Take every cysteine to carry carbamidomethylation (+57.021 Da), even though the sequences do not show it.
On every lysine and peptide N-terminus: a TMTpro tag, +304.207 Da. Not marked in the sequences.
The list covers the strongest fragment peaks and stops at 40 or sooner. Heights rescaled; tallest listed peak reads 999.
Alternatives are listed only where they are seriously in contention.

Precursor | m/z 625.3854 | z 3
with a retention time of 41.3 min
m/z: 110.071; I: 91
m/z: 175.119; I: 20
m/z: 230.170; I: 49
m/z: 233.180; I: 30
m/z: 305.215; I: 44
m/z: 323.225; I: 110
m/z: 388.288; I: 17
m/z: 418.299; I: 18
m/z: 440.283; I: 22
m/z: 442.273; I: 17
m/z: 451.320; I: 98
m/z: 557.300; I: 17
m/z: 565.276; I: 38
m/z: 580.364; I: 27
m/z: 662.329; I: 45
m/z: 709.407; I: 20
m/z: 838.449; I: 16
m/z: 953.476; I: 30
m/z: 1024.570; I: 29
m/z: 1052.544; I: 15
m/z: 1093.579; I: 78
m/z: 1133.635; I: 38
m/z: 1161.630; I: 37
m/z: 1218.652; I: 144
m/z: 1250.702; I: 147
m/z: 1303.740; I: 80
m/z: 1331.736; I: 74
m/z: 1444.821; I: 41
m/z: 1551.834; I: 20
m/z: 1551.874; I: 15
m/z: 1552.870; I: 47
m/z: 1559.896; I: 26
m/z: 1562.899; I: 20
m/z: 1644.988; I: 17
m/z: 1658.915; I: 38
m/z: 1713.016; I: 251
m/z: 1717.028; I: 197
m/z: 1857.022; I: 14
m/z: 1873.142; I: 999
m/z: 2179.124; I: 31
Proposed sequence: IESEEVKK
Reliability: 90%
PTMs: only the fixed ones
Chemical formula: C65[13C]21H147N13[15N]6O25
Calculated monoisotopic mass: 1873.1342 Da
Precursor error: +0.1 ppm
Matched intensity: 5%
Backbone bonds with an ion: 2 of 7
From protein: SLIT-ROBO Rho GTPase-activating protein 1 (Srgap1, F1M287)
Residues: 371-378
Organism: Rattus norvegicus
Precursor neutral mass: 1873.134 Da
Stretches of unproven order: E2-K7
Ions assigned: 305.22 [tag ion], 418.30 [b1], 451.32 [y1]

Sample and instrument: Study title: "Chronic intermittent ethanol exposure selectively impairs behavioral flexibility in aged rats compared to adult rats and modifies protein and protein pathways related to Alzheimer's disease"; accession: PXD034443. Source species: Rattus norvegicus. Sample details: material: hippocampus; time: aged (70 weeks old at start); tmt mix: ethanol gavage and water gavage rats; fraction: 24. Proteins were proteolysed with trypsin. Instrument = Q Exactive HF.